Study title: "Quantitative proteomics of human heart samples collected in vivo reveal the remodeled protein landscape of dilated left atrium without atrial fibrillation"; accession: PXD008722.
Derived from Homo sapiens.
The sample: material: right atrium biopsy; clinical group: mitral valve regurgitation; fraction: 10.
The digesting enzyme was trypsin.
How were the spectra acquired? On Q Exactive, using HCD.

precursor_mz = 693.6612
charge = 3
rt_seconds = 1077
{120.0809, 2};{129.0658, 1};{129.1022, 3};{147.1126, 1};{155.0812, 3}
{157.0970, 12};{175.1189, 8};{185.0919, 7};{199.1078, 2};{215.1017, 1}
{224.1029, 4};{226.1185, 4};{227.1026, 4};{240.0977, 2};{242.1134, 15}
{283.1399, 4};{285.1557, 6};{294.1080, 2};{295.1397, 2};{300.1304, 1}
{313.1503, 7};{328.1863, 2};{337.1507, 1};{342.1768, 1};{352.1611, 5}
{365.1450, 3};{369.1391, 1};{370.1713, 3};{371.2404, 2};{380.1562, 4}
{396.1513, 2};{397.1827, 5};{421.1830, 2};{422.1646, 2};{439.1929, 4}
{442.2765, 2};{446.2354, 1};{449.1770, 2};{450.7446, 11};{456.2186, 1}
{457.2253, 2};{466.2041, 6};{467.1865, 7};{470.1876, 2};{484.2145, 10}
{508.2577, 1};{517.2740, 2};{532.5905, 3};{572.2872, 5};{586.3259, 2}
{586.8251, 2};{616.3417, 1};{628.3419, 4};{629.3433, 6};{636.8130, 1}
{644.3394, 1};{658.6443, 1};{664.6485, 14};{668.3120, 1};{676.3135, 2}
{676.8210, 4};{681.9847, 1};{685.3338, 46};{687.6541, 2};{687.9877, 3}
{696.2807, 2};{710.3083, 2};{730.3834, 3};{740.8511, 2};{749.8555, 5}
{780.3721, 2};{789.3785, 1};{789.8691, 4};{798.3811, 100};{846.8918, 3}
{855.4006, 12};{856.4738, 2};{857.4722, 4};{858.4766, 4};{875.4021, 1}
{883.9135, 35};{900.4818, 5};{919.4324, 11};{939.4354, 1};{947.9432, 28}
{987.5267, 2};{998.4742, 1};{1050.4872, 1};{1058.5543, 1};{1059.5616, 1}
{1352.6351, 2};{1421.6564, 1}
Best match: SPGAGNPEPEQDC(+57.02)AARAPVR
Certainty: 99%
Close rivals: -
Molecular formula: C84H135N29O31S
Monoisotopic mass: 2077.9599 Da
Precursor mass error: +0.9 ppm
Bonds covered: 15 of 19
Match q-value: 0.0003
Protein match: Myosin light chain kinase 3 (MYLK3, Q32MK0)
Position in protein: 450-469
Organism: Homo sapiens
Order not fixed by the main ion series: C13-R16, P18-V19
Assignments: 129.0658: int(GA) | 155.0812: int(PG) | 157.0970: a2 | 175.1189: y1 | 185.0919: b2 | 199.1078: int(PE-CO) | 224.1029: b3-H2O | 226.1185: int(PGA) | 227.1026: int(PE) | 242.1134: b3 | 283.1399: int(PGAG) | 285.1557: a4 | 295.1397: b4-H2O | 300.1304: int(GAGN) | 313.1503: b4 | 342.1768: a5 | 352.1611: b5-H2O | 370.1713: b5 | 371.2404: y3 | 397.1827: int(PGAGN) | 442.2765: y4 | 450.7446: y8²⁺ | 456.2186: a6 | 466.2041: b6-H2O | 467.1865: b6-NH3 | 470.1876: int(PEQD) | 484.2145: b6 | 508.2577: y9²⁺ | 572.2872: y10²⁺ | 636.8130: y11²⁺ | 664.6485: y19³⁺ | 676.8210: y12-NH3²⁺ | 685.3338: y12²⁺ | 687.6541: precursor-H2O³⁺ | 687.9877: precursor-NH3³⁺ | 696.2807: int(PEPEQD) | 710.3083: b8 | 740.8511: y13-H2O²⁺ | 749.8555: y13²⁺ | 789.3785: y14-H2O²⁺ | 789.8691: y14-NH3²⁺ | 798.3811: y14²⁺ | 846.8918: y15-NH3²⁺ | 855.4006: y15²⁺ | 875.4021: y16-NH3²⁺ | 883.9135: y16²⁺ | 900.4818: y8 | 919.4324: y17²⁺ | 939.4354: y18-NH3²⁺ | 947.9432: y18²⁺ | 998.4742: y9-NH3 | 1352.6351: y12-NH3
Likely interfering peptide: VDLAEKNVASPSR (2+, m/z 693.37): 215.1017: b2 | 328.1863: b3 | 446.2354: y4 | 517.2740: y5 | 616.3417: y6 | 730.3834: y7 | 858.4766: y8 | 987.5267: y9 | 1058.5543: y10